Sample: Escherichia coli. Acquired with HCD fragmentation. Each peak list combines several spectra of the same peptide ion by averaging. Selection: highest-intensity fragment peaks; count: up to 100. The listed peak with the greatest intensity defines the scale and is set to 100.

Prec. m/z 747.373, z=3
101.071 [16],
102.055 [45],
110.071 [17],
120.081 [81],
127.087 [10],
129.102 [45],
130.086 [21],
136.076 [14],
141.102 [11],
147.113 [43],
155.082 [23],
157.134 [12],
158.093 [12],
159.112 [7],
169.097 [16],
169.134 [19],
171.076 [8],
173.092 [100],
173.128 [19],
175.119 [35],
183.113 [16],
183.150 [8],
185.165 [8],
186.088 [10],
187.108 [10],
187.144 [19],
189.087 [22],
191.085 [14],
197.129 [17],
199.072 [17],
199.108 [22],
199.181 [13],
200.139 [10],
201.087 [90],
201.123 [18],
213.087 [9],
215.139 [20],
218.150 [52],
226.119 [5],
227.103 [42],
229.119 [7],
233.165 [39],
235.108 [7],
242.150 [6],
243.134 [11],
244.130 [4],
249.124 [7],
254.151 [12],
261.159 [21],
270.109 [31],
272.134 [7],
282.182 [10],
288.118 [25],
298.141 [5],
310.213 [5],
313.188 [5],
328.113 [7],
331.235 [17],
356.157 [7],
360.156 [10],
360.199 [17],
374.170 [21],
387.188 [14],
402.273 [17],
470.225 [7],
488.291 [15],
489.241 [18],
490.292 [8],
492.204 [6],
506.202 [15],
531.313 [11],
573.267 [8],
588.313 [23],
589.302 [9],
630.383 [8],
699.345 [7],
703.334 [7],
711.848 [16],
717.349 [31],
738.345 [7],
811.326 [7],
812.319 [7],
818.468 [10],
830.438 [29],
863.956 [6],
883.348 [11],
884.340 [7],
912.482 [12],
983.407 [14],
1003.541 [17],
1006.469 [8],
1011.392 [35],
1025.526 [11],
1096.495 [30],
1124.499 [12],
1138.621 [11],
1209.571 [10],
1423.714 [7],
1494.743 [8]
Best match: AESEPEFAQLLNATSVEAIAK and a sodium ion in place of a proton (+21.982 Da), position not fixed by the fragments
Confidence in the match: tentative, 55%
Alternative assignments: AESEPEFAQLINATSVEAIAK with a sodium ion in place of a proton (+21.982 Da); the site is not settled (tentative, 40%)
Identified fragments, assuming the first: 147.113 -> y1 | 218.150 -> y2 | 331.235 -> y3 | 402.273 -> y4 | 531.313 -> y5 | 630.383 -> y6 | 818.468 -> y8 | 1003.541 -> y10 | 863.956 -> y16^2+ | 912.482 -> y17^2+ | 201.087 -> b2 | 288.118 -> b3 | 812.319 -> b7 | 883.348 -> b8 | 1011.392 -> b9 | 1124.499 -> b10 | 129.102 -> y1-H2O | 130.086 -> y1-NH3 | 200.139 -> y2-H2O | 201.123 -> y2-NH3 | 270.109 -> b3-H2O | 173.092 -> a2 | 983.407 -> a9 | 1096.495 -> a10 | 313.188 -> int. AQL | 374.170 -> int. NATS | 387.188 -> int. SVEA | 101.071 -> Q immonium | 102.055 -> E immonium | 120.081 -> F immonium | 884.340 -> b8 isotope